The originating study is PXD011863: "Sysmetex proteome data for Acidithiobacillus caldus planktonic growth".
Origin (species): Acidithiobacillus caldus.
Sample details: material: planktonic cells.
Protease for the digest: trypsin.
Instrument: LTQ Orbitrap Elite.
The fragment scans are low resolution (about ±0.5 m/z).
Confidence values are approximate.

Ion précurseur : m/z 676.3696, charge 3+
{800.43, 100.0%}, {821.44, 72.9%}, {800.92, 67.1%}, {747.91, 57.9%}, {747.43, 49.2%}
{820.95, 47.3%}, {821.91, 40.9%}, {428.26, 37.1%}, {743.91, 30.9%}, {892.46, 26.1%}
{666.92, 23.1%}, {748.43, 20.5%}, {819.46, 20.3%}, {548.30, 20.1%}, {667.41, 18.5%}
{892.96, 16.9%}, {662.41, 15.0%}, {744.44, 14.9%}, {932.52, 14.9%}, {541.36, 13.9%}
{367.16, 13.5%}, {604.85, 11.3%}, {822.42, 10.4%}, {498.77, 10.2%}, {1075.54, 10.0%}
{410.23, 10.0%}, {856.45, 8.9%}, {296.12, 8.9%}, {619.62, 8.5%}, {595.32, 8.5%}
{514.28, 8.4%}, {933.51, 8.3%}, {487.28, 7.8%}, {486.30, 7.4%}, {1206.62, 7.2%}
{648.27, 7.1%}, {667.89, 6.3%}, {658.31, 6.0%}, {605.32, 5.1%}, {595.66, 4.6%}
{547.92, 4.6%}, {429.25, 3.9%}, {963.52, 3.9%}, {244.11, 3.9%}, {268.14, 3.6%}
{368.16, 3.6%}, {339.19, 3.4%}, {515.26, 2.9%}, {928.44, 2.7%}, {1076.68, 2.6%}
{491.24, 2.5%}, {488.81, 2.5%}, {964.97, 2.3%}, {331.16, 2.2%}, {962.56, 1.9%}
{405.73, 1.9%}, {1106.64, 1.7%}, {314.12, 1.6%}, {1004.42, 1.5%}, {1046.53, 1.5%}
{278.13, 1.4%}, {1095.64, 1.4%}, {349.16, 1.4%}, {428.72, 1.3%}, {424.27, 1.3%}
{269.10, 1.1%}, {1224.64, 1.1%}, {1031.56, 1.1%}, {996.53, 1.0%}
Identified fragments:
y2+ +PK 244.11
y3+ +S 331.16
y4+ +P 428.26
y5+ +L 541.36
y7+ +DY 819.46
y8+ +L 932.52
y9+ +V 1031.56
b10+ 996.53
b10++ 498.77
b11+ +V 1095.64
b11++ 548.30
b12++ +L 604.85
b13++ +D 662.41
b14++ +Y 743.91
b15++ +L 800.43
b17++ +PS 892.46
y8+ isotope 933.51
Ranked matches:
1) NRGVQAALDAVLDYLPSPK | 0.99
PTMs: none
Formula: C90H147N25O28
Theoretical neutral mass: 2026.0847 Da
Mass error: +1.1 ppm
Bonds covered: 8 of 18
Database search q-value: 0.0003
Species: Acidithiobacillus caldus
Observed mass: 2026.087 Da